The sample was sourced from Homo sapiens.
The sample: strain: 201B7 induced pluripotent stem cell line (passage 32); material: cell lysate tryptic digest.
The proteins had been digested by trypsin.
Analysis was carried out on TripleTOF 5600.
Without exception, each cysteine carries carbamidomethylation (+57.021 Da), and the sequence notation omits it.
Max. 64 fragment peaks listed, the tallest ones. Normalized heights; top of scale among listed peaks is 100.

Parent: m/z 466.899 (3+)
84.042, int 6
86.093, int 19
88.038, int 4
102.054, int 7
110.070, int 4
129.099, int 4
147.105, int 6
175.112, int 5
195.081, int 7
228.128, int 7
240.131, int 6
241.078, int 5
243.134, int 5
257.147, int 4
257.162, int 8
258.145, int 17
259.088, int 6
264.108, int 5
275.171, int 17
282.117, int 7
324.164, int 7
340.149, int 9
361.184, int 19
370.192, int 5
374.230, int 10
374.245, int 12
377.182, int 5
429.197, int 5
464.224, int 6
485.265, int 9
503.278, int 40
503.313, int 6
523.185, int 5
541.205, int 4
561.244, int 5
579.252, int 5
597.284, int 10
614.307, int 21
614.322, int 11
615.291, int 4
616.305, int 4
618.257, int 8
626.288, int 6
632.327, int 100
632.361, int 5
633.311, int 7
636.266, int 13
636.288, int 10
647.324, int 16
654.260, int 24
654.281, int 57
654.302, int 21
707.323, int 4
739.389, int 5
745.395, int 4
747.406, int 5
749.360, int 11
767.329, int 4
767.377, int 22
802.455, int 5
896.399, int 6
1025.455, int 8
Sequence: GHSLSDGLEEVQK, probability 99%
Mods: none
Intensity explained: 58%
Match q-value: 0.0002
Protein match: Metaxin-2 (MTX2, O75431)
Peak assignments:
88.038,Imm-D
102.054,Imm-E
110.070,Imm-H
243.134,internal LE
257.162,y2-H2O
258.145,y2-NH3
264.108,b3-H2O
275.171,y2
282.117,b3
374.245,y3
429.197,internal GLEE
464.224,b5-H2O
485.265,y4-H2O
503.278,y4
579.252,b6-H2O
614.307,y5-H2O
615.291,y5-NH3
626.288,a7
632.327,y5
636.266,b7-H2O
654.281,b7
745.395,y6
749.360,b8-H2O
767.377,b8
896.399,b9
1025.455,b10